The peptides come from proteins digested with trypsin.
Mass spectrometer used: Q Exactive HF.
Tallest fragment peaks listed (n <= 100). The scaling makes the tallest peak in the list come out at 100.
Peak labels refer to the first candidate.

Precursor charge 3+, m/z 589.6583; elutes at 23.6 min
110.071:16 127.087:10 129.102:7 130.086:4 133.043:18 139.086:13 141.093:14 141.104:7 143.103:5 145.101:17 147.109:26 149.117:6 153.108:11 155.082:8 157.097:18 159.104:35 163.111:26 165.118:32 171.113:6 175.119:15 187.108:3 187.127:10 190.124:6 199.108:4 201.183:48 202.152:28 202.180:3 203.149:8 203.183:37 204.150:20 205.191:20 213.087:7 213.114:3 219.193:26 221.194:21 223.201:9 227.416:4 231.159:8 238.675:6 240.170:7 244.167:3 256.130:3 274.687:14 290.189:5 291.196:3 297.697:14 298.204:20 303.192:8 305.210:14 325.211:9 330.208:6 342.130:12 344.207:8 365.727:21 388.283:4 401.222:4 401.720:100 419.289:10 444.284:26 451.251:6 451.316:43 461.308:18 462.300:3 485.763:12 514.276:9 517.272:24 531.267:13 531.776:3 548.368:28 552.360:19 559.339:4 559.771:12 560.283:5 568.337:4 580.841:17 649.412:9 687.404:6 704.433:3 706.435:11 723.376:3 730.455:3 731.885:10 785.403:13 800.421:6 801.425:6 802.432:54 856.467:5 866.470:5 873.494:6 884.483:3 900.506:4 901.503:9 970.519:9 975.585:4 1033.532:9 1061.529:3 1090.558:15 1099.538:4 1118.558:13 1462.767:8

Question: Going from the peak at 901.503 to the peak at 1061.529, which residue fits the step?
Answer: A gap of 160.026 fits cysteine (C) with carbamidomethylation, residue mass 160.031.

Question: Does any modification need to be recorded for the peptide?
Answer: Yes, modified as follows: an iTRAQ 8-plex tag on the N-terminus, carbamidomethylation on C6 and an iTRAQ 8-plex tag on K10.

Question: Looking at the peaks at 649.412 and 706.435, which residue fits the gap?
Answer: The difference is 57.023, which corresponds to glycine (G), residue mass 57.021.

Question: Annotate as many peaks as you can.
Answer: 451.316: y1 +K[iTRAQ8plex], 552.360: y2 +T, 649.412: y3 +P, 325.211: y3^2, 706.435: y4 +G, 866.470: y5 +C[Carbamidomethyl], 461.308: b1 +[iTRAQ8plex]-R, 231.159: b1^2, 687.404: b3 +PE, 344.207: b3^2, 802.432: b4 +D, 401.720: b4^2, 901.503: b5 +V, 451.251: b5^2, 1061.529: b6 +C[Carbamidomethyl], 531.267: b6^2, 1118.558: b7 +G, 531.776: y7-H2O^2, 785.403: b4-NH3, 884.483: b5-NH3, 1033.532: a6, 1090.558: a7, 256.130: internal-GPT, 342.130: internal-PED, 133.043: imm C(cam), 305.210: cleaved tag

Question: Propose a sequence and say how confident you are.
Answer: [iTRAQ8plex]-RPEDVC[Carbamidomethyl]GPTK[iTRAQ8plex] (near certain)

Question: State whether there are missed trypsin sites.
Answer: None.

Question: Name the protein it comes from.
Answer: Basement membrane-specific heparan sulfate proteoglycan core protein (A0A8C2SDJ3), residues 363 to 372 (other genes whose proteins hold it: 1).